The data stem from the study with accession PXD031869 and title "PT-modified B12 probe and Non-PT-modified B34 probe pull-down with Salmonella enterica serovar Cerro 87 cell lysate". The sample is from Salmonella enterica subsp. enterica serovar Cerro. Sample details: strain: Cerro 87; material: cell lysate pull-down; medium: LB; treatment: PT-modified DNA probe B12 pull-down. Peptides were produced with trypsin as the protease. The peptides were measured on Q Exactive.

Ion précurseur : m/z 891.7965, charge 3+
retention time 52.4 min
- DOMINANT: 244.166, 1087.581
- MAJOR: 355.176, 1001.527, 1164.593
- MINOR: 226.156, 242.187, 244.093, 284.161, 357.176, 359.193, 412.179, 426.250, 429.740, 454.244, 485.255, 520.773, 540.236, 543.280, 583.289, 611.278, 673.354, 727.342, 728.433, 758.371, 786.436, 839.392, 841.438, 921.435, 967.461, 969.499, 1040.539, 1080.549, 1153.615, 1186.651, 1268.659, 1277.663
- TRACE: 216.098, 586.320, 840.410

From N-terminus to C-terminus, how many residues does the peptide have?
Peptide length = 24 residues.

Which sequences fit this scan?
STLKPEGQQALDQLYSQLSNLDPK [secure, 99%]

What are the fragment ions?
216.10	internal SQ
226.16	y2-H2O
242.19	internal LK
244.09	internal DQ
244.17	y2
284.16	b3-H2O
357.18	internal LDQ
359.19	y3
485.26	b9 2+
520.77	b10 2+
586.32	y5
611.28	internal PEGQQA
673.35	y6
786.44	y7
841.44	b8
969.50	b9
1001.53	y9
1040.54	b10
1153.62	b11
1164.59	y10
1268.66	b12
1277.66	y11